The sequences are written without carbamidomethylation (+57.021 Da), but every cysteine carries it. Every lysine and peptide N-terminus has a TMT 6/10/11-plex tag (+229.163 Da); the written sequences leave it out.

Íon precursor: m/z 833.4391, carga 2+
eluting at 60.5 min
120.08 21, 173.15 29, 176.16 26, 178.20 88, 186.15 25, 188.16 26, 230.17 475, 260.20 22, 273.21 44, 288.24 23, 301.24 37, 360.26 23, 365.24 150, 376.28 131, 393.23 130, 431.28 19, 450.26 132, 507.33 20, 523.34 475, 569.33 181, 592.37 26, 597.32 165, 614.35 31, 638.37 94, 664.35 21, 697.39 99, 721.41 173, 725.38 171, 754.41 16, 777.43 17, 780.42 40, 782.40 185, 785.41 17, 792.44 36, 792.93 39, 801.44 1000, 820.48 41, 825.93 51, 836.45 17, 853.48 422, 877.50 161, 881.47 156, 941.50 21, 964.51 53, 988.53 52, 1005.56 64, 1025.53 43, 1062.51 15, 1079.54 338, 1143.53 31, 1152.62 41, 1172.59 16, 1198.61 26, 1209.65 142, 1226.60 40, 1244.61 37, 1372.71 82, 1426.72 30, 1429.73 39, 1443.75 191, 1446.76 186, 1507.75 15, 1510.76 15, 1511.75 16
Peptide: YGFQGVM[Oxidation]DFK, 0.99
Modifications: oxidation on M7
Chemical formula: C72[13C]8H118N14[15N]2O20S
Calculated mass: 1664.8638 Da
Explained intensity: 79%
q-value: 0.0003
From protein: Phytanoyl-CoA dioxygenase, peroxisomal (Phyh, O35386)
Protein positions: 312-321
Stretches of unproven order: none
Peak labels:
120.08 21 immonium F, 173.15 29 n/a, 176.16 26 n/a, 178.20 88 n/a, 186.15 25 n/a, 188.16 26 n/a, 230.17 475 whole tag, 260.20 22 n/a, 273.21 44 n/a, 288.24 23 n/a, 301.24 37 n/a, 360.26 23 n/a, 365.24 150 a1, 376.28 131 y1, 393.23 130 b1, 431.28 19 n/a, 450.26 132 b2, 507.33 20 n/a, 523.34 475 y2, 569.33 181 a3, 592.37 26 n/a, 597.32 165 b3, 614.35 31 n/a, 638.37 94 y3, 664.35 21 n/a, 697.39 99 a4, 721.41 173 y4-CH4SO, 725.38 171 b4, 754.41 16 a5, 777.43 17 n/a, 780.42 40 n/a, 782.40 185 b5, 785.41 17 y4, 792.44 36 n/a, 792.93 39 n/a, 801.44 1000 precursor-CH4SO++, 820.48 41 y5-CH4SO, 825.93 51 n/a, 836.45 17 n/a, 853.48 422 a6, 877.50 161 y6-CH4SO, 881.47 156 b6, 941.50 21 y6, 964.51 53 b7-CH4SO, 988.53 52 n/a, 1005.56 64 y7-CH4SO, 1025.53 43 n/a, 1062.51 15 n/a, 1079.54 338 b8-CH4SO, 1143.53 31 b8, 1152.62 41 y8-CH4SO, 1172.59 16 n/a, 1198.61 26 y8-H2O, 1209.65 142 y9-CH4SO, 1226.60 40 b9-CH4SO, 1244.61 37 n/a, 1372.71 82 n/a, 1426.72 30 n/a, 1429.73 39 n/a, 1443.75 191 n/a, 1446.76 186 n/a, 1507.75 15 n/a, 1510.76 15 n/a, 1511.75 16 n/a

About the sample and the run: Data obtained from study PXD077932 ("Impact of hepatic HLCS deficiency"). Sample species: Mus musculus. Conditions of this sample: run type: fraction series; material: liver; genotype: Hlcs floxed; time: 24 h fasted; tmt mix: eGFP-injected control and iCre-injected Hlcs liver knockout; fraction: 9. Digest: trypsin. Peptides were fragmented with HCD and the spectra were recorded on Orbitrap Fusion Lumos.